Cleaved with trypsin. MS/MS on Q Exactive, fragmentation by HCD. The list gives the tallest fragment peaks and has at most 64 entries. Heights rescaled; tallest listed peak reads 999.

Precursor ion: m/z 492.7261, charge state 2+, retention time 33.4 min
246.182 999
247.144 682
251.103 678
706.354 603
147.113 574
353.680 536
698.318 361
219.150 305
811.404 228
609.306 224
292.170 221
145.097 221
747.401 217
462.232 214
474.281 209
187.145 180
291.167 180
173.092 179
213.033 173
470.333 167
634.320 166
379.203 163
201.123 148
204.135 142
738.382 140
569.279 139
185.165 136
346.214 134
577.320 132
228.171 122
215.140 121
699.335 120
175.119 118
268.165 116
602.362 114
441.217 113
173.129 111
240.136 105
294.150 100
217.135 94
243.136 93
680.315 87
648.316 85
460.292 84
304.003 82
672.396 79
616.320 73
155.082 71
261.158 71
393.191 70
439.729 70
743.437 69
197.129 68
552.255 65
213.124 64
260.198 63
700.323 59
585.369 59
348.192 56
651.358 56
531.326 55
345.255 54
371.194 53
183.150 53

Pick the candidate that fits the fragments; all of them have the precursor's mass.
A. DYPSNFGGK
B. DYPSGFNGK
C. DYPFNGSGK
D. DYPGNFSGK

Option: C; peptide: DYPFNGSGK. Matching b and y ions: 6 for A, 5 for B, 8 for C and 6 for D.

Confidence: 0.99
What each peak is: 147.113 = y1 | 204.135 = y2 | 251.103 = a2 | 291.167 = y3 | 348.192 = y4 | 353.680 = y7²⁺ | 462.232 = y5 | 609.306 = y6 | 706.354 = y7